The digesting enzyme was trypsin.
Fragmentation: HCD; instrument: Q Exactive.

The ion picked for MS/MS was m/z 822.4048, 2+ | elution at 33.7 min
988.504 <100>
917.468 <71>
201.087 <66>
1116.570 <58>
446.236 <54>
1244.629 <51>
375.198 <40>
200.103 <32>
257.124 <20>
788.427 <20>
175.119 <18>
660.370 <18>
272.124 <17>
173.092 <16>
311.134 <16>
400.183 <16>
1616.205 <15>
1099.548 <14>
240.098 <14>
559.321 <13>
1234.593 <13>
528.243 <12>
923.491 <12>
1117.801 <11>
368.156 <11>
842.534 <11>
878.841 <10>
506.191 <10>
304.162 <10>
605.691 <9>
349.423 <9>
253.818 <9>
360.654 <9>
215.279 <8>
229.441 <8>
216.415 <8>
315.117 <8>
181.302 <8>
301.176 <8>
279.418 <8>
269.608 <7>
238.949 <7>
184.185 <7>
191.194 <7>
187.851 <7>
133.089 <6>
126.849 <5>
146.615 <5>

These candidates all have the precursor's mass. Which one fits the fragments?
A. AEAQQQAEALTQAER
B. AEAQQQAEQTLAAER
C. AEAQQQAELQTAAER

Best fit: B
The b and y ions that match come to 12 for A, 15 for B and 13 for C.

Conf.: 99%
Assignments:
- 173.092: a2
- 175.119: y1
- 200.103: int AQ
- 201.087: b2
- 257.124: int QQ
- 272.124: b3
- 304.162: y2
- 375.198: y3
- 400.183: b4
- 446.236: y4
- 528.243: b5
- 559.321: y5
- 660.370: y6
- 788.427: y7
- 917.468: y8
- 988.504: y9
- 1099.548: y10-NH3
- 1116.570: y10
- 1244.629: y11